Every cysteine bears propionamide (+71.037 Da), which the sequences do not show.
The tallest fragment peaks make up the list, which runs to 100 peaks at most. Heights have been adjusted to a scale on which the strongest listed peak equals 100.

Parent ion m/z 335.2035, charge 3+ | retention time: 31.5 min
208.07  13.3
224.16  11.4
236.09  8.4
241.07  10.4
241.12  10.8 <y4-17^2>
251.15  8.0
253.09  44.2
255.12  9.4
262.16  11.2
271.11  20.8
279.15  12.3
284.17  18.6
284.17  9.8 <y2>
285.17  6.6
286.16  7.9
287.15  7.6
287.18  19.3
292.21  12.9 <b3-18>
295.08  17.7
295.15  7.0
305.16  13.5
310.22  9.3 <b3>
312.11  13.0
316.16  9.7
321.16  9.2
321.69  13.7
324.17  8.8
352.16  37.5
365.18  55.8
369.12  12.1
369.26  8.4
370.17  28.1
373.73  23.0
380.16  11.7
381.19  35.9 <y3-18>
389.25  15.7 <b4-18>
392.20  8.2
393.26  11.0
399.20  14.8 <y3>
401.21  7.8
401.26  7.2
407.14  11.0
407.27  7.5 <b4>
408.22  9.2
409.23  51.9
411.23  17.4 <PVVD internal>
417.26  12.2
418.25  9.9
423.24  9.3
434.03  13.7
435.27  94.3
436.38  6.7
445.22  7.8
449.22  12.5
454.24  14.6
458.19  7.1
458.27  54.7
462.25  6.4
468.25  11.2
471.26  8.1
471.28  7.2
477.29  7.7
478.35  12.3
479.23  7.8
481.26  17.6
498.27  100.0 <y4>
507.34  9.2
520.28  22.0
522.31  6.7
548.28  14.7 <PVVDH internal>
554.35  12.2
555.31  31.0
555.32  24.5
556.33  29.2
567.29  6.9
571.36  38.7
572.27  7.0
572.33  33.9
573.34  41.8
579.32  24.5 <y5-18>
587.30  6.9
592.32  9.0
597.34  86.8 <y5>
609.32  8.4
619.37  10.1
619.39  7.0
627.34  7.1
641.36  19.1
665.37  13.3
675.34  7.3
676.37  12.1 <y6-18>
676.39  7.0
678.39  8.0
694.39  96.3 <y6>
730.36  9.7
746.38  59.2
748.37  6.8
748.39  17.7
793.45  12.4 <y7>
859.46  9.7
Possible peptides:
- LPVPVVDHK	confident, 99%
Precursor mass error: +2.4 ppm
Matched intensity: 26%
Bonds covered: 6 of 8
From protein: Tripartite motif-containing protein 3 (TRIM3, O75382)
Residues: 374-382
Species: Homo sapiens
Precursor neutral mass: 1002.589 Da
Order taken from the database: L1-P2, H8-K9

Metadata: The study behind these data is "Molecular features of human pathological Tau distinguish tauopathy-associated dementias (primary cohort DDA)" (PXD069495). The biological material was derived from Homo sapiens. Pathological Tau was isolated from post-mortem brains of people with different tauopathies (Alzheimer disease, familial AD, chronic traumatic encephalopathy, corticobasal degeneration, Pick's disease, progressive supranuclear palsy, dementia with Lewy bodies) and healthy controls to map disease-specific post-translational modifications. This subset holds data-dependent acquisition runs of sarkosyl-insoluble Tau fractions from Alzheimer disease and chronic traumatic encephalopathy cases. Experimental condition: material: cerebral cortex; clinical group: chronic traumatic encephalopathy; extract: sarkosyl-insoluble fraction. The sample was digested using trypsin. Recorded on timsTOF Pro.